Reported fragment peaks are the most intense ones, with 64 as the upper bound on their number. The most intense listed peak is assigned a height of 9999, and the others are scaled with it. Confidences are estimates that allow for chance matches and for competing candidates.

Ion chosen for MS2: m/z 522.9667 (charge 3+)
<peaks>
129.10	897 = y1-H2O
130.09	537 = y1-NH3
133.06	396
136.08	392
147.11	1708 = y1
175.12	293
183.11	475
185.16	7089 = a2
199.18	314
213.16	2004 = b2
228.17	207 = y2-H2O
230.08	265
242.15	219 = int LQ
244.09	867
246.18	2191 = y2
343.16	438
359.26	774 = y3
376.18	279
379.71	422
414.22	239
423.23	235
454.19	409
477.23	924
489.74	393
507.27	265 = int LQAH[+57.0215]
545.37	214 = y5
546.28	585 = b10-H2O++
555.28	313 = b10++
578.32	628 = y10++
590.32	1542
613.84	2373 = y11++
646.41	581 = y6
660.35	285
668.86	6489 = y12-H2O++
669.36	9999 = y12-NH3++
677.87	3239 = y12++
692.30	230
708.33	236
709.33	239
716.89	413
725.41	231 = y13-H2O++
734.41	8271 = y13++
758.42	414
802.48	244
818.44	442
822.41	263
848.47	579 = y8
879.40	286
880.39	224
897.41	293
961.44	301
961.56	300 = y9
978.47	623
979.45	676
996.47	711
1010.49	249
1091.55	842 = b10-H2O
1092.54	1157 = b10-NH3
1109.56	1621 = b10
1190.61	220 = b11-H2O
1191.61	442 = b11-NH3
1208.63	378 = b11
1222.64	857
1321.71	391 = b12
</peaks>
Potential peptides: {"VLQAH[+57.0215]ISDTSVIVK": 0.90}
Mass error: +0.4 ppm
Matched intensity: 79%
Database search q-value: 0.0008
Source protein: Keratin, type II cuticular Hb5 (KRT85, P78386)
Species: Homo sapiens
Precursor neutral mass: 1565.878 Da
Order not shown by the fragments: S7-D8

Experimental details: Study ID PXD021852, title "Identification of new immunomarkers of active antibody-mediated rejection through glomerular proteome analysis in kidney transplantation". The sample comes from Homo sapiens. Experimental condition: material: laser-microdissected glomeruli from FFPE kidney allograft biopsy. The peptides result from digestion with trypsin. Mass spectrometer: Orbitrap Fusion Lumos.